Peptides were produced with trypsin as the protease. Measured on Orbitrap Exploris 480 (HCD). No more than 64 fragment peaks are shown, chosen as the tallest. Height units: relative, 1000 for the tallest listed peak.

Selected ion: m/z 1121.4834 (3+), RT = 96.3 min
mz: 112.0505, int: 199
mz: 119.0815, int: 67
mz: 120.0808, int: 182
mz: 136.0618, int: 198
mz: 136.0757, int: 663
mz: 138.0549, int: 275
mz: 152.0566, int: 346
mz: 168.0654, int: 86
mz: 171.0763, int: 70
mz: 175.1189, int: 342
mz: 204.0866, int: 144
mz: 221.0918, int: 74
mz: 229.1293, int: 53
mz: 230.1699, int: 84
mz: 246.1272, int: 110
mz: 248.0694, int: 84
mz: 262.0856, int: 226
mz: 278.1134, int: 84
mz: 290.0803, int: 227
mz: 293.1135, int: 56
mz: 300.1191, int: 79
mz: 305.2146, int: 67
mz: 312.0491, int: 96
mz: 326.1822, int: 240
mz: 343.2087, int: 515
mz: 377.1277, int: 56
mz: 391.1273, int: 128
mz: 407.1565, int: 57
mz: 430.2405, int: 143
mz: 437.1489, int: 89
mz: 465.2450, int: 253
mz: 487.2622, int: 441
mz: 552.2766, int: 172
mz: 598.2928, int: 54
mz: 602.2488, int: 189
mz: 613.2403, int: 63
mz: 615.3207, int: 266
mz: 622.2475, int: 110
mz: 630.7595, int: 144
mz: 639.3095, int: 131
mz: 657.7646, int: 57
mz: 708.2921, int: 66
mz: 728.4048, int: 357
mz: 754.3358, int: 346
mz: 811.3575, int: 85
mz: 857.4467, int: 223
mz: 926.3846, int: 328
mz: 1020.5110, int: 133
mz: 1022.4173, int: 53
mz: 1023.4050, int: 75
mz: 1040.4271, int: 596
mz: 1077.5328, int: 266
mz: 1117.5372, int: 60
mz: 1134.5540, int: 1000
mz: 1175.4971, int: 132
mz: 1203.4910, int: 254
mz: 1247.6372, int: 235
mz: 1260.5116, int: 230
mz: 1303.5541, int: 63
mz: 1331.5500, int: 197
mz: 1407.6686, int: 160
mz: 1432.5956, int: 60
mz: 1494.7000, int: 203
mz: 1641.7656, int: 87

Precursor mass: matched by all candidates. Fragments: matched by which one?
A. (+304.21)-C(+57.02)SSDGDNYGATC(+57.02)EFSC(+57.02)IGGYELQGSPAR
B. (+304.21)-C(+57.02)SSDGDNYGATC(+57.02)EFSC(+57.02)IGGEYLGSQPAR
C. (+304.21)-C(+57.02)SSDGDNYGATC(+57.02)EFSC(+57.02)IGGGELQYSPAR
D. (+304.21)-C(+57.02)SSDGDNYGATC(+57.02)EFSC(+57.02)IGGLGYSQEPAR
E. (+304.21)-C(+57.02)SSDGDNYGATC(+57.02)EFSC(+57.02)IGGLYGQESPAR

Choose A, (+304.21)-C(+57.02)SSDGDNYGATC(+57.02)EFSC(+57.02)IGGYELQGSPAR.

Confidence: very high, 99%
Peak annotations:
120.0808 → imm(F)
136.0757 → imm(Y)
175.1189 → y1
221.0918 → YG internal
229.1293 → y2-NH3
248.0694 → SC(+57.02) internal
262.0856 → TC(+57.02) internal
278.1134 → NY internal
290.0803 → C(+57.02)E internal
293.1135 → YE internal
305.2146 → cleaved tag
326.1822 → y3-NH3
343.2087 → y3
391.1273 → TC(+57.02)E internal
407.1565 → GGYE internal
430.2405 → y4
437.1489 → C(+57.02)EF internal
465.2450 → b1
487.2622 → y5
552.2766 → b2
598.2928 → y6-NH3
615.3207 → y6
639.3095 → b3
728.4048 → y7
754.3358 → b4
811.3575 → b5
857.4467 → y8
926.3846 → b6
1020.5110 → y9
1022.4173 → b7-H2O
1023.4050 → b7-NH3
1040.4271 → b7
1077.5328 → y10
1117.5372 → y11-NH3
1134.5540 → y11
1175.4971 → a8
1203.4910 → b8
1247.6372 → y12
1260.5116 → b9
1303.5541 → a10
1331.5500 → b10
1407.6686 → y13
1432.5956 → b11
1494.7000 → y14
1641.7656 → y15